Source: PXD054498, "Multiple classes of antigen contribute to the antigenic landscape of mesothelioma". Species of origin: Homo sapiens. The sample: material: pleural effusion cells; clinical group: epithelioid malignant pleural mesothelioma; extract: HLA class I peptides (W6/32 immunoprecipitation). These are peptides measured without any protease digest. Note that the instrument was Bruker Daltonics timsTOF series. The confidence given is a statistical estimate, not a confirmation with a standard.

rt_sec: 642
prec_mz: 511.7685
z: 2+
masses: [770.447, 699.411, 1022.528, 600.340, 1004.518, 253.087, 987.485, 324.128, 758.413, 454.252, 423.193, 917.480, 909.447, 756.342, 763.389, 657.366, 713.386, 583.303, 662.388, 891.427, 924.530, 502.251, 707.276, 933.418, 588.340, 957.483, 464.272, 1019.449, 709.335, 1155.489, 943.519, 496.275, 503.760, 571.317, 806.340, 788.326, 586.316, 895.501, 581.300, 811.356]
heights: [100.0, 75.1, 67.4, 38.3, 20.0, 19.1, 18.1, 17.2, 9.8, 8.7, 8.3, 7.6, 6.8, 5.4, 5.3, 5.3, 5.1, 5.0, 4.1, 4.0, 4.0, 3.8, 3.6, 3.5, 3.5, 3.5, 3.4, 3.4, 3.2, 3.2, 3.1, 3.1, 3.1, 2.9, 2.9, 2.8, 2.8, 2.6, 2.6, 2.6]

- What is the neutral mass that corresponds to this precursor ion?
  In daltons, 1021.522, from (m/z − 1.00728) × 2.

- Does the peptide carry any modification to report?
  No.

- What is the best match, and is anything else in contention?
  DHAVSPRQL
Posterior probability: 99%

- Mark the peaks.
  253.09 (b2) | 324.13 (b3) | 423.19 (b4) | 454.25 (y8^2) | 496.28 (y4-17) | 583.30 (y5-17) | 600.34 (y5) | 699.41 (y6) | 763.39 (b7) | 770.45 (y7) | 891.43 (b8) | 1022.53 (parent)

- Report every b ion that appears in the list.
  b2, b3, b4, b7 and b8.